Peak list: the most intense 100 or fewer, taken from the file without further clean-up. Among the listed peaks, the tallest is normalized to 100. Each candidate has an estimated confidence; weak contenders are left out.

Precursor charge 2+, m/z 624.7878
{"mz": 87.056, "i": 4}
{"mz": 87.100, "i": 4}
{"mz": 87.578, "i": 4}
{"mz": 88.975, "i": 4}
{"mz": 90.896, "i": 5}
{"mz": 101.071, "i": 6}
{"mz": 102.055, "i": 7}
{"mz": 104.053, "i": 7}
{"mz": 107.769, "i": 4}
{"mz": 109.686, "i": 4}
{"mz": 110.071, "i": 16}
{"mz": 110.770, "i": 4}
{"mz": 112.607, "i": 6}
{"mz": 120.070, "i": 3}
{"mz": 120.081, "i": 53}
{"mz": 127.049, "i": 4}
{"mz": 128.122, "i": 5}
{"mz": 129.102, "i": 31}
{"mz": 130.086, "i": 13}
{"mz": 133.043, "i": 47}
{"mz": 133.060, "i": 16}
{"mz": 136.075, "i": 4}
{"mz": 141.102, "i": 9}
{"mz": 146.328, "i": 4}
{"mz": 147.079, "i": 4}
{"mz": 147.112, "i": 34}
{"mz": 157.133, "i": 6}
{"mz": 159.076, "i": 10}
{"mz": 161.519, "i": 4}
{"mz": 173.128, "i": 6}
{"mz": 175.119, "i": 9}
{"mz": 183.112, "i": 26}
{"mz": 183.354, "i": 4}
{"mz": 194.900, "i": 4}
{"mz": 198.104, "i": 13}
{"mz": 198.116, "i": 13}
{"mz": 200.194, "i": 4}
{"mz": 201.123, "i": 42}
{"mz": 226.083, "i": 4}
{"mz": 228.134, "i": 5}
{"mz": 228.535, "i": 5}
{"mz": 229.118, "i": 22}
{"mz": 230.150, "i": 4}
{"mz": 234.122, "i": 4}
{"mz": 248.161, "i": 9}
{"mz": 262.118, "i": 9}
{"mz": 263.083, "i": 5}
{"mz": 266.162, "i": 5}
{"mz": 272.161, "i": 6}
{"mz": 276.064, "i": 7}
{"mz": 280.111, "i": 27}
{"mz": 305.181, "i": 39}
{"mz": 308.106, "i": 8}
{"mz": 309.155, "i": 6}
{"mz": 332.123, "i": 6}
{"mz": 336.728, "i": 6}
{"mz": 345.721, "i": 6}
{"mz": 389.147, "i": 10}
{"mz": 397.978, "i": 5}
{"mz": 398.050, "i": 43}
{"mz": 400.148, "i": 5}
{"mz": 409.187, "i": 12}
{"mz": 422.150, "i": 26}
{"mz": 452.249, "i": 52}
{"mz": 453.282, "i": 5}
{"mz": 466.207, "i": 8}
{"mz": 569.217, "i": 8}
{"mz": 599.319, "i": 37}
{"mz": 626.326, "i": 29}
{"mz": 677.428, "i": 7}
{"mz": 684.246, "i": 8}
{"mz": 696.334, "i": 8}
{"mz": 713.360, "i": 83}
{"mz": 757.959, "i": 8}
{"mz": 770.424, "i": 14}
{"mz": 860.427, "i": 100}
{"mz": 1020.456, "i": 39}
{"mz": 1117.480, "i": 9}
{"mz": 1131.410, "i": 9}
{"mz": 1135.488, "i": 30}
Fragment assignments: 147.112 is y1 | 248.161 is y2 | 305.181 is y3 | 452.249 is y4 | 599.319 is y5 | 713.360 is y6 | 860.427 is y7 | 1020.456 is y8 | 1135.488 is y9 | 229.118 is b2 | 389.147 is b3 | 129.102 is y1-H2O | 130.086 is y1-NH3 | 230.150 is y2-H2O | 696.334 is y6-NH3 | 1117.480 is y9-H2O | 201.123 is a2 | 159.076 is int. GT | 234.122 is int. FN-CO | 262.118 is int. FN | 276.064 is int. DC(+57.02) | 280.111 is int. C(+57.02)F-CO | 308.106 is int. C(+57.02)F | 409.187 is int. FNF | 422.150 is int. C(+57.02)FN | 466.207 is int. NFFG | 569.217 is int. C(+57.02)FNF | 87.056 is imm. N | 120.081 is imm. F | 133.043 is imm. C(cam)
Proposed sequence: LDC(+57.02)FNFFGTK
Reliability: 99%
Other candidates: n/a
Modified residues: carbamidomethylation on C3
Molecular formula: C58H81N13O16S
Precursor error: -2.8 ppm
Cleavages seen: 9 of 9
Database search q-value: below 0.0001
Protein: MRH domain-containing protein (A0A3Q0KQP6)
Order taken from the database: none

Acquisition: Species: Schistosoma mansoni. Sample details: material: esophageal fragment of adult worm; time: adult, 45 days after mouse infection. The digestion used trypsin. MS used: Q Exactive HF.